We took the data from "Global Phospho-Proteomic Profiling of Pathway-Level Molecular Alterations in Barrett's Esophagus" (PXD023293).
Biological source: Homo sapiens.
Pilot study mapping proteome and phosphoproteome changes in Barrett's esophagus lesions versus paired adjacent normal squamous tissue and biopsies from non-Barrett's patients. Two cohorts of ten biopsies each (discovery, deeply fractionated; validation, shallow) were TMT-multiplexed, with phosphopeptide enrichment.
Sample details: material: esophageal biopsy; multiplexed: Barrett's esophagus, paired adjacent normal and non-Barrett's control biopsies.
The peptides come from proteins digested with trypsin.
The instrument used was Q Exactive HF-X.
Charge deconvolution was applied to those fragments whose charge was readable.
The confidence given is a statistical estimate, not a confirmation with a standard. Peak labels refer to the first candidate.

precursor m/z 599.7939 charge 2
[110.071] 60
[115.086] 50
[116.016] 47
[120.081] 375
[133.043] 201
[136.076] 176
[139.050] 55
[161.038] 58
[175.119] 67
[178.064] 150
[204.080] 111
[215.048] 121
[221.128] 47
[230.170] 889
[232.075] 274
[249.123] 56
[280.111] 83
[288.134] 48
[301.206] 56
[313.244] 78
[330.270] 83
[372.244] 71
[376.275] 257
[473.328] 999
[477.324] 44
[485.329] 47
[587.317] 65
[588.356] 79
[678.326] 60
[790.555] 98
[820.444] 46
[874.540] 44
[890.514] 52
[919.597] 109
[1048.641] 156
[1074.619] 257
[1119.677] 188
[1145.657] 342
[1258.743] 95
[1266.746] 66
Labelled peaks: imm F 120.081, imm C(cam) 133.043, a(2) 204.080, cleaved tag 230.170, b(2) 232.075, y(1) 376.275, y(2) 473.328, y(3) 588.356, y(5) 820.444
ID: AC(+57.02)FTMDPK(+229.16) (confidence 99%)
Modifications: carbamidomethylation on C2 and a TMT 6/10/11-plex tag on K8
Chemical formula: C49[13C]4H84N11[15N]O15S2
Explained intensity: 52%
Bond coverage: 5 of 7
Source protein: Valine--tRNA ligase (VARS1, P26640)
Protein's organism: Homo sapiens
Residues the ladder does not order: A1-C2, T4-M5